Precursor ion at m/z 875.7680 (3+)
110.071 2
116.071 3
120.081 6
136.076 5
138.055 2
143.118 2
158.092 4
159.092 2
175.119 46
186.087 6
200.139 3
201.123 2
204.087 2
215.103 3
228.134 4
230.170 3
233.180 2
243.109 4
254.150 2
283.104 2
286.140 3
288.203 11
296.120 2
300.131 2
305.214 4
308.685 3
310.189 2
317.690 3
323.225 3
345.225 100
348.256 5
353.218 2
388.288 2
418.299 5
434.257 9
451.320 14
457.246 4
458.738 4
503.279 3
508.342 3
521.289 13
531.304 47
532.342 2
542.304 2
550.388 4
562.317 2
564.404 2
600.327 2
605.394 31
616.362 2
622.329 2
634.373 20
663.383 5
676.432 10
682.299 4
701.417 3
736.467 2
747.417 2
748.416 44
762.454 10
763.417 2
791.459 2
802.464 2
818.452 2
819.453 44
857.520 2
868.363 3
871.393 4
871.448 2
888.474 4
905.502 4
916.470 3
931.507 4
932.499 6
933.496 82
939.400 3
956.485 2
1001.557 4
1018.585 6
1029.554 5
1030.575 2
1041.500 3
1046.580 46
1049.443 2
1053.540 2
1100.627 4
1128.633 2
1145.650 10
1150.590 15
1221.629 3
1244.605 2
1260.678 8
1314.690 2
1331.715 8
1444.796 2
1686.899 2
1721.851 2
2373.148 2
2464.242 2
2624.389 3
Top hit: [+304.2071]-ESLNANIVDAINQAADC[+47.9847]WGIR
ID confidence: fairly confident
Alternatives: none in contention
Elemental formula: C104[13C]7H178N30[15N]2O39S | Theoretical neutral mass: 2624.2825 Da | Precursor error: -0.1 ppm | Bonds covered: 18 of 20 | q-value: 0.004 | Measured neutral mass: 2624.282 Da | Residues the ladder does not order: N12-Q13, A15-D16
Ion assignments: y1 = 175.12, y2 = 288.20, y3 = 345.23, y4 = 531.30, y5 = 682.30, y7 = 868.36, y8 = 939.40, b1 = 434.26, b2 = 521.29, b3 = 634.37, b4 = 748.42, b5 = 819.45, b6 = 933.50, b7 = 1046.58, b8 = 1145.65, b9 = 1260.68, b10 = 1331.72, b11 = 1444.80, b13 = 1686.90, y1-NH3 = 158.09, y9-H2O = 1049.44, b2-H2O = 503.28, b3-H2O = 616.36, b6-NH3 = 916.47, b7-NH3 = 1029.55, b10-NH3 = 1314.69, a5 = 791.46, a6 = 905.50, a7 = 1018.59, NA internal = 186.09, LN-CO internal = 200.14, SL internal = 201.12, VD internal = 215.10, LN internal = 228.13, NQ internal = 243.11, VDA internal = 286.14, NAN internal = 300.13, imm W = 159.09, intact tag = 305.21

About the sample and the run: The specimen is from Rattus norvegicus. Experimental condition: material: hippocampus; time: aged (70 weeks old at start); tmt mix: ethanol gavage and water gavage rats; fraction: 1. Proteins were subjected to digestion with trypsin. The instrument in this experiment was Q Exactive HF.